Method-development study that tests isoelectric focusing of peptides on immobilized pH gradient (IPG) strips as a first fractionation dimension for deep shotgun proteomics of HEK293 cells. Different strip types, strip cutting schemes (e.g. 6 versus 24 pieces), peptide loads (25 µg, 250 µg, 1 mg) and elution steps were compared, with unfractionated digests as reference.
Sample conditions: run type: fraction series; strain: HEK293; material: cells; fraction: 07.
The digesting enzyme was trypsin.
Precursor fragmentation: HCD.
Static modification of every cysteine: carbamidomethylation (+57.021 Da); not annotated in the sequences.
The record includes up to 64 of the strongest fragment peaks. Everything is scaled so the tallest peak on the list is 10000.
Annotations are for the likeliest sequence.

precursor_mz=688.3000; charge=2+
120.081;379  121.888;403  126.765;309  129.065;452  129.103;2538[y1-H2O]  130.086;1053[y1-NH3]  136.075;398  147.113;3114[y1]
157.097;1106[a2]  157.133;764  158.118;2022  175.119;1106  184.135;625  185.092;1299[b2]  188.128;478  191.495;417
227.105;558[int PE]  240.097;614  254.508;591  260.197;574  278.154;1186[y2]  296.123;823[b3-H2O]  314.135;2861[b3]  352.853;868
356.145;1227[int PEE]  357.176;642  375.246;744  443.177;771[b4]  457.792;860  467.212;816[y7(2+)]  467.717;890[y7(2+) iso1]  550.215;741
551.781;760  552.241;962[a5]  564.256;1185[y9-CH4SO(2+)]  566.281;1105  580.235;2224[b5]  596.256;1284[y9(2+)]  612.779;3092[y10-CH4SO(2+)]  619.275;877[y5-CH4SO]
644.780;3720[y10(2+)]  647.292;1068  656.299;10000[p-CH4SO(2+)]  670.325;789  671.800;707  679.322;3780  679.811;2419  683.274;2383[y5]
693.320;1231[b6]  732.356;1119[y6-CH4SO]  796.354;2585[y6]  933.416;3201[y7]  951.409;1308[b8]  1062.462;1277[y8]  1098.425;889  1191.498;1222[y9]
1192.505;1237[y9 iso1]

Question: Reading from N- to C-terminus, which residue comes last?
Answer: It is lysine (K).

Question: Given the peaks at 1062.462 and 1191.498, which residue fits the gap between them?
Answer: Observed 129.036, residue mass 129.043, matched to glutamate (E).

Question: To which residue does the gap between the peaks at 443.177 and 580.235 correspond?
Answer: A gap of 137.058 fits histidine (H), residue mass 137.059.

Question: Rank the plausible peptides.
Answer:
#1 SPEEHLEEM(+15.99)MK (good)

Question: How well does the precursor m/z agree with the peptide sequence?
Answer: Error in ppm: +4.3 (calculated m/z 688.2971).

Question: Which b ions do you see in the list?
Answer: b2, b3, b4, b5, b6 and b8.

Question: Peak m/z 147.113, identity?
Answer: The identity of the m/z 147.113 peak is y1: the last residue (K), charge 1+.

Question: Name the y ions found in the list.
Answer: y1, y2, y5, y6, y7, y8, y9 and y10.